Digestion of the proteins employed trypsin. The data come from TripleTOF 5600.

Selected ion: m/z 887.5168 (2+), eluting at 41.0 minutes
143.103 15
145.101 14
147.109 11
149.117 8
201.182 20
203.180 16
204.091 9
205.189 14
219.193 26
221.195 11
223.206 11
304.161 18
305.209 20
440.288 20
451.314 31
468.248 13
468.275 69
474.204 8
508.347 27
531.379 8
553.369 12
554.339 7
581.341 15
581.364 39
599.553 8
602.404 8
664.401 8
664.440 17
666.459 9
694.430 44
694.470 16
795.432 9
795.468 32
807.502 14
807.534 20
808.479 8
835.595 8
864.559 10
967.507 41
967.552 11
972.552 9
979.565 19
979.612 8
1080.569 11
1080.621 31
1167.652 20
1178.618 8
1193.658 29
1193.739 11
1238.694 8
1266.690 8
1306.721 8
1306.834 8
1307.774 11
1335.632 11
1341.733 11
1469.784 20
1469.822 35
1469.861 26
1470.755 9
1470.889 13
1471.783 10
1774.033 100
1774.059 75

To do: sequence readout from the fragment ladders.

Precursor: m/z 887.5168; charge: 2+; neutral mass: 1773.019 Da.

y ladder, read from the C-terminal end, beginning with water plus a proton (19.018):
y1 451.314: +432.296 = K(+304.21)
y2 508.347: +57.033 = G
y? 664.440: +156.093 = a mass that would fit R, or G + V
y? 795.468: +131.028 = M
y? 967.507: +172.039 = a mass that would fit D + G
From the last y ion to the intact peptide (MH+): 806.52 = a stretch that the mass alone does not identify

The b ladder begins at 1.007 (a proton) and is read from the N-terminus:
b1 468.275: +467.268 = Y with the terminal +304.21
b2 581.364: +113.089 = L/I
b3 694.430: +113.066 = L/I
b? 979.565: +285.135 = a mass that would fit E + R, or V + W
b? 1266.690: +287.125 = a mass that would fit M + R, or T + W
From the last b ion to the whole peptide (MH+ - H2O): 489.33 = a mass that would fit G + K(+304.21)

Given the precursor mass, the b ion at 694.430 and the y ion at 967.507 break bonds that are 113.10 apart: L/I

The steps fix [iTRAQ8plex]-YLLL{172.039}M{156.093}GK[iTRAQ8plex], where a mass stands for residues that they leave open. Mass does not tell L from I, so L stands for either.

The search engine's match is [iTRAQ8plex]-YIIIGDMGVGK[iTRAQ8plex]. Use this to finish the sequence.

- GD: calculated 172.048, observed 172.039
- GV: calculated 156.090, observed 156.093
Whole peptide: calculated 1773.032 Da, measured 1773.019.

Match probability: 99%
Labelled peaks:
440.29 → a1+
451.31 → y1+
468.28 → b1+
508.35 → y2+
553.37 → a2+
581.36 → b2+
664.44 → y4+
666.46 → a3+
694.43 → b3+
795.47 → y5+
807.53 → b4+
864.56 → b5+
967.51 → y7+
979.57 → b6+
1080.62 → y8+
1167.65 → b8+
1266.69 → b9+
1774.03 → precursor+